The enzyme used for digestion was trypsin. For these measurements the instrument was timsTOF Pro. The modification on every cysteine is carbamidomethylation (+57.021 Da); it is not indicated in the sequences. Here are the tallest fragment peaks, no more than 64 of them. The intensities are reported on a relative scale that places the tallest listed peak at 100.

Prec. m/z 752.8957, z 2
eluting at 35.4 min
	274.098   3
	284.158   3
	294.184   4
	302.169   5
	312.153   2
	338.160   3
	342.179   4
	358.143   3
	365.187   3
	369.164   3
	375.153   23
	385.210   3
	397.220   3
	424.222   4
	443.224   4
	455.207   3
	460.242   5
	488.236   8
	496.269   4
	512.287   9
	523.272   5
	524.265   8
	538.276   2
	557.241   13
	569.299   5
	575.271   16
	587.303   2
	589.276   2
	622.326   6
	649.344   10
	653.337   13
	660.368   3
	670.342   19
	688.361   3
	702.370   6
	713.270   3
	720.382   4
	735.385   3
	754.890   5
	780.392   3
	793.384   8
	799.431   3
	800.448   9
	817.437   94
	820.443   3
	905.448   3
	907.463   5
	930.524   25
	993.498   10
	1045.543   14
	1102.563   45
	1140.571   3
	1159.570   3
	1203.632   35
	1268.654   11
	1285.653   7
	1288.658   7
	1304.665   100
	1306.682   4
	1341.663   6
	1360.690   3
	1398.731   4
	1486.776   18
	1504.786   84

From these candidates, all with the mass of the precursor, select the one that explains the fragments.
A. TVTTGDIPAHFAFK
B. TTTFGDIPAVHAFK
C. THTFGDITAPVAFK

The peptide is TVTTGDIPAHFAFK (A).

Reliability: almost certain, 99%
Assigned peaks:
m/z 284.16: b3-18
m/z 294.18: y2
m/z 302.17: b3
m/z 375.15: internal-TTGD
m/z 385.21: b4-18
m/z 460.24: b5
m/z 512.29: y4
m/z 523.27: y9^2
m/z 524.27: internal-PAHFA
m/z 575.27: b6
m/z 649.34: y5
m/z 670.34: b7-18
m/z 688.36: b7
m/z 702.37: y13^2
m/z 720.38: y6
m/z 817.44: y7
m/z 930.52: y8
m/z 993.50: b10
m/z 1045.54: y9
m/z 1102.56: y10
m/z 1140.57: b11
m/z 1203.63: y11
m/z 1304.67: y12
m/z 1504.79: p